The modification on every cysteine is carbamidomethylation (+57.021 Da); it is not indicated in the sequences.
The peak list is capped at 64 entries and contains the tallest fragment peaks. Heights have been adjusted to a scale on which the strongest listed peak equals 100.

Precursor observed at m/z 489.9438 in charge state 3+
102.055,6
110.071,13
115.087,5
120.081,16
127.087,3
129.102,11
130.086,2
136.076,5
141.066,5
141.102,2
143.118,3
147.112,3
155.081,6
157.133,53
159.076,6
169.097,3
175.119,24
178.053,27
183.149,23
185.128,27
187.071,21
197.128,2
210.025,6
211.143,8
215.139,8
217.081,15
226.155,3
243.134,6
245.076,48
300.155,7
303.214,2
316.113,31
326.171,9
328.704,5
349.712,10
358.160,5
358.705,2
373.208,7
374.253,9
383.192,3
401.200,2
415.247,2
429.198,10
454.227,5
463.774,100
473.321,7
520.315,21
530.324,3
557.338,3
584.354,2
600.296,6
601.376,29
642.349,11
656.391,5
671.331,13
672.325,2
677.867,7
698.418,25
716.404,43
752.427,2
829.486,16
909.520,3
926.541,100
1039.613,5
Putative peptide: LADELPIDQVAKR
P(correct): 99%
Runners-up: none in contention
PTMs: none
Theoretical neutral mass: 1466.8093 Da
Error: +0.2 ppm
Backbone bonds with an ion: 12 of 12
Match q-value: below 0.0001
Protein: F420-dependent glucose-6-phosphate dehydrogenase (fgd, A0A9R0NWI9)
Location: 268-280
Organism: Amycolatopsis mediterranei
Measured neutral mass: 1466.810 Da
What each peak is:
y1	175.119
y2	303.214
y3	374.253
y4	473.321
y5	601.376
y6	716.404
y6++	358.705
y7	829.486
y7++	415.247
y8	926.541
y8++	463.774
y9++	520.315
y11++	642.349
y12++	677.867
b2	185.128
b3	300.155
b4	429.198
y5-NH3	584.354
y8-NH3	909.520
a2	157.133
a4	401.200
internal AD-CO	159.076
internal LP-CO	183.149
internal AD	187.071
internal LP	211.143
internal EL-CO	215.139
internal DE-CO	217.081
internal EL	243.134
internal DE	245.076
internal ADE	316.113
internal PID	326.171
internal DEL	358.160
internal PIDQ	454.227
imm E	102.055

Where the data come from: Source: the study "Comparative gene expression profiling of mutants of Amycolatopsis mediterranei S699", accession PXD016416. The origin of the sample is Amycolatopsis mediterranei S699. Sample conditions: material: cells. The enzyme used for digestion was trypsin. Instrument = Q Exactive.